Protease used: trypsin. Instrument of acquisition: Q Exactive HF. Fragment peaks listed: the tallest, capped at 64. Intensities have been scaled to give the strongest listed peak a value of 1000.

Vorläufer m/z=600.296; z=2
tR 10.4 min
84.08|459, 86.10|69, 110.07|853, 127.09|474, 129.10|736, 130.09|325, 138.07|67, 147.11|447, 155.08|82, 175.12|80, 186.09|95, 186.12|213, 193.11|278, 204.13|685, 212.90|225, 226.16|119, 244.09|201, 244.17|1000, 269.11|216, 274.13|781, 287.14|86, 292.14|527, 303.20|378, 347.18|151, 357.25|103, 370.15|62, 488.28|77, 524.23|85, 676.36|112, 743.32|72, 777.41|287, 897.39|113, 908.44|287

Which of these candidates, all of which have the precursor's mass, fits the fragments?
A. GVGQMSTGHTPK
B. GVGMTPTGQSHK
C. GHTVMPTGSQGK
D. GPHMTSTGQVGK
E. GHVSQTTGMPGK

Option D.

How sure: 0.99
Fragment annotation: 84.08 immonium K-NH3, 110.07 immonium H, 127.09 a2+, 129.10 y1-H2O+, 130.09 y1-NH3+, 147.11 y1+, 155.08 b2+, 186.09 int GQ, 186.12 y2-H2O+, 204.13 y2+, 269.11 int HM, 274.13 b3-H2O+, 287.14 int TGQ, 292.14 b3+, 303.20 y3+, 370.15 int HMT, 488.28 y5+, 524.23 b5+, 676.36 y7+, 777.41 y8+, 897.39 b9+, 908.44 y9+